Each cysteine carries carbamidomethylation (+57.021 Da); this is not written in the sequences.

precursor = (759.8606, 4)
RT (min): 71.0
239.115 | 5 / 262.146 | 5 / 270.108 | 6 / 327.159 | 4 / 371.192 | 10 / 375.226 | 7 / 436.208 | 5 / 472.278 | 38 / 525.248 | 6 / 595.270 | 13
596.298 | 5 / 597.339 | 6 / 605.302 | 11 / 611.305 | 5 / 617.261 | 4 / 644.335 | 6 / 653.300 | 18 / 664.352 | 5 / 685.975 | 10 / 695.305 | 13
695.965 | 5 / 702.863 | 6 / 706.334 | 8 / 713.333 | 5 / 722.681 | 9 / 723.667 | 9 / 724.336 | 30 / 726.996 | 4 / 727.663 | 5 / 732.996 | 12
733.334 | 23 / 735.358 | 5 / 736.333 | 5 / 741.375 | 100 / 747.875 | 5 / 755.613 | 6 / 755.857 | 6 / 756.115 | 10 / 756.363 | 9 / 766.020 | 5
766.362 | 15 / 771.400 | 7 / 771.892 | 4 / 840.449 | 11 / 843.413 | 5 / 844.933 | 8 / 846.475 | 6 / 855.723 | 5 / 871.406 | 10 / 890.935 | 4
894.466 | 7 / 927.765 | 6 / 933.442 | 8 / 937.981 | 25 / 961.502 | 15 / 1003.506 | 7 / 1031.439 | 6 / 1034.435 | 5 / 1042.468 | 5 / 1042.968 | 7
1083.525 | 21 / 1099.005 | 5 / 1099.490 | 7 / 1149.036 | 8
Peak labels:
  375.226 y3 +LDK
  472.278 y4 +P
  644.335 y6 +GD
  741.375 y7 +P
  371.192 y7(2+)
  840.449 y8 +V
  702.863 y12(2+)
  771.400 y13(2+) +H
  844.933 y14(2+) +F
  894.466 y15(2+) +V
  937.981 y16(2+) +S
  1003.506 y17(2+) +M
  1083.525 y18(2+) +C
  722.681 y18(3+)
  933.442 y24(3+)
  239.115 b2 +TH
  525.248 b5 +TQG
  653.300 b6 +Q
  327.159 b6(2+)
  724.336 b7 +A
  871.406 b8 +F
  436.208 b8(2+)
  1031.439 b9 +C
  1042.468 b17(2+)
  695.305 b17(3+)
  1099.005 b18(2+) +I
  732.996 b18(3+)
  766.020 b19(3+) +V
  855.723 b22(3+) +PGD
  706.334 b7-H2O
  843.413 a8
  755.613 precursor-NH3(4+)
  270.108 int. PGD
  595.270 int. PGDPLD
  733.334 b18(3+) isotope
  755.857 precursor-NH3(4+) isotope
  1042.968 b17(2+) isotope
Putative IDs:
#1 THTQGQAFCMSVFHHWQIVPGDPLDK (confidence 99%)
Modified residues: only the fixed ones; Chemical formula: C136H198N38O38S2; Monoisotopic mass: 3035.4171 Da; Mass error: -1.2 ppm; Intensity explained: 72%; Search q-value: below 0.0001

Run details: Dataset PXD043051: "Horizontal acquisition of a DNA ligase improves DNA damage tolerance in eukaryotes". Sample from Adineta vaga. Conditions of this sample: material: whole animal soluble protein extract. Digestion protease: trypsin. Spectrometer: timsTOF Pro.